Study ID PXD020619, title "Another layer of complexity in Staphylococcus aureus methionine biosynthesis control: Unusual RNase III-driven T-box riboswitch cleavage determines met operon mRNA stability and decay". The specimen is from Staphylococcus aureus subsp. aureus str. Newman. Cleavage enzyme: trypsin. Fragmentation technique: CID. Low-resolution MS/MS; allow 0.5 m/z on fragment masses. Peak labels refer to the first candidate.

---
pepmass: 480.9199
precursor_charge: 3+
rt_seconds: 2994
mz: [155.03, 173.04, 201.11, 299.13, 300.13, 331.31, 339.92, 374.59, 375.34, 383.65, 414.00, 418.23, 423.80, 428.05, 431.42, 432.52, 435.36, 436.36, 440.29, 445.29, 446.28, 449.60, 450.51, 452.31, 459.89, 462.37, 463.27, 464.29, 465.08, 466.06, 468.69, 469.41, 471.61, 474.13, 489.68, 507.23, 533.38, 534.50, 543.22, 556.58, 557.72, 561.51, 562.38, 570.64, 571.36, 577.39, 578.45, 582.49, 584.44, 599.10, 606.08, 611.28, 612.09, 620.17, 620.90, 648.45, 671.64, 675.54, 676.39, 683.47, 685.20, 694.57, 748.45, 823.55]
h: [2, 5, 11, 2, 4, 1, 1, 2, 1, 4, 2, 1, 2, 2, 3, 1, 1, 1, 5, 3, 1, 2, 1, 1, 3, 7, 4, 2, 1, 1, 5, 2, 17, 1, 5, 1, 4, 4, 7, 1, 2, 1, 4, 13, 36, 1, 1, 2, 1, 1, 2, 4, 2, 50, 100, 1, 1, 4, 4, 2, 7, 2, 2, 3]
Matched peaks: y5 = 543.22; y7++ = 383.65; y8++ = 440.29; y10++ = 571.36; y11++ = 620.90; b2 = 201.11; b3 = 300.13; b5 = 562.38; b6 = 675.54; b4-H2O = 445.29; a2 = 173.04
Peptide matches:
1) AEVYVLSK[Label:13C(6)15N(2)]DEGGR[Label:13C(6)15N(4)] - firm, 99%
PTMs: a heavy SILAC label on K8 and a heavy SILAC label on R13; Elemental formula: C49[13C]12H99N11[15N]6O22; Precursor mass error: +0.2 ppm; Bond coverage: 5 of 12; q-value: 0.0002; Protein's organism: Staphylococcus aureus